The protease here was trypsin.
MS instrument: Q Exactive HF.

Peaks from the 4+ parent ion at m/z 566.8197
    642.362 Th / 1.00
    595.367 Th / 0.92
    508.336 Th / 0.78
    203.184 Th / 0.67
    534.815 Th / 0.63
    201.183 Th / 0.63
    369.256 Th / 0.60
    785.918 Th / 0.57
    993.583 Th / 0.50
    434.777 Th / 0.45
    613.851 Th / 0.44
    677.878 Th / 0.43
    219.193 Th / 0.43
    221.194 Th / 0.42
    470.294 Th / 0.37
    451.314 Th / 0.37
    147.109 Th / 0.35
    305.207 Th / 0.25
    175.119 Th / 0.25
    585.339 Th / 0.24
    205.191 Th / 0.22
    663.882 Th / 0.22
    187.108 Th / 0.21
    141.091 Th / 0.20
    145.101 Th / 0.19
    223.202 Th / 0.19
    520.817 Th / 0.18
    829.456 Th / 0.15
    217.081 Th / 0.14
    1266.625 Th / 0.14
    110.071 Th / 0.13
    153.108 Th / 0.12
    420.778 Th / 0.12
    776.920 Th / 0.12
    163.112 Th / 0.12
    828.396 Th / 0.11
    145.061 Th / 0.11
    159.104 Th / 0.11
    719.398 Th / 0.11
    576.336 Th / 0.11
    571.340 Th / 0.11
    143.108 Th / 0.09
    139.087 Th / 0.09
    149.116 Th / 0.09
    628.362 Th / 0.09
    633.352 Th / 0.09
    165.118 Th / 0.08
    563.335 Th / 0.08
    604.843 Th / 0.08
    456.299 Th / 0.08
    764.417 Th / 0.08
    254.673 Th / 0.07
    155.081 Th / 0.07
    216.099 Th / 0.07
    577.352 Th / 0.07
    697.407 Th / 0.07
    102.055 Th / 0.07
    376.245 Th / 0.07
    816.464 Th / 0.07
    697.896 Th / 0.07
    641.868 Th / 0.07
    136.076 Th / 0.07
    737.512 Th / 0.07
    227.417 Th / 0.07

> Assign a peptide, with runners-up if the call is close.
[iTRAQ8plex]-K[iTRAQ8plex]MAETGGATDVSGK[iTRAQ8plex]
Posterior probability: 99%

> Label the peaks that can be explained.
451.314: y1
508.336: y2
254.673: y2++
595.367: y3
737.512: b1
369.256: b1++
434.777: b2++
470.294: b3++
534.815: b4++
585.339: b5++
613.851: b6++
642.362: b7++
677.878: b8++
785.918: b10++
577.352: y3-H2O
576.336: b5-H2O++
604.843: b6-H2O++
633.352: b7-H2O++
719.398: b9-H2O++
145.061: internal SG
187.108: internal VS
217.081: internal TD
102.055: Imm-E